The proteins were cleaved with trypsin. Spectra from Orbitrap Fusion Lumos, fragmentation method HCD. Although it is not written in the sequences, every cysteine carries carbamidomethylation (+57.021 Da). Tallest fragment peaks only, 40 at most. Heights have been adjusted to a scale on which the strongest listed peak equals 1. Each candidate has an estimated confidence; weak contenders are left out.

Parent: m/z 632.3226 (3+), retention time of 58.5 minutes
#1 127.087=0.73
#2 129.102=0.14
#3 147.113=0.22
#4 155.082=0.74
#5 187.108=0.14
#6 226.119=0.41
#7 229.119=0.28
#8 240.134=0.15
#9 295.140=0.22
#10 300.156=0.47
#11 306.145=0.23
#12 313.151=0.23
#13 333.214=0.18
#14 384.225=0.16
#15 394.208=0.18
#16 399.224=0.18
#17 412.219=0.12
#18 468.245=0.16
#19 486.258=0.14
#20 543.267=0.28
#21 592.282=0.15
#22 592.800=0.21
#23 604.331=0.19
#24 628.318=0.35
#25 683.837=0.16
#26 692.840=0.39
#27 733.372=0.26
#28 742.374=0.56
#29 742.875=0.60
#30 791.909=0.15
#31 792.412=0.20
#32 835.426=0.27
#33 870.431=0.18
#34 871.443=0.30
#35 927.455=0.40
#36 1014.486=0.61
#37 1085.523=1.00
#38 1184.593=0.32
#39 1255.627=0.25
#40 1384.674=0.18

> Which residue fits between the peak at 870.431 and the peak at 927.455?
The step is 57.024; glycine (G) has residue mass 57.021 and matches it.

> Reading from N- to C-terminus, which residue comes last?
The residue is lysine (K).

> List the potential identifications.
GPASVVEAVASGHEAAESVK [99%]

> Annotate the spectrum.
147.113: y1 +K, 333.214: y3 +SV, 604.331: y6 +AAE, 733.372: y7 +E, 870.431: y8 +H, 927.455: y9 +G, 1014.486: y10 +S, 1085.523: y11 +A, 543.267: y11²⁺, 1184.593: y12 +V, 592.800: y12²⁺, 1255.627: y13 +A, 628.318: y13²⁺, 1384.674: y14 +E, 692.840: y14²⁺, 742.374: y15²⁺ +V, 791.909: y16²⁺ +V, 835.426: y17²⁺ +S, 155.082: b2 +GP, 226.119: b3 +A, 313.151: b4 +S, 412.219: b5 +V, 129.102: y1-H2O, 683.837: y14-H2O²⁺, 295.140: b4-H2O, 394.208: b5-H2O, 127.087: a2, 384.225: a5, 187.108: int. SV, 229.119: int. VE, 300.156: int. VEA, 399.224: int. VVEA, 742.875: y15²⁺+i, 792.412: y16²⁺+i

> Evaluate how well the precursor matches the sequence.
The calculated m/z is 632.3217, so the error is +1.5 ppm.

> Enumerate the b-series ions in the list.
b2, b3, b4 and b5.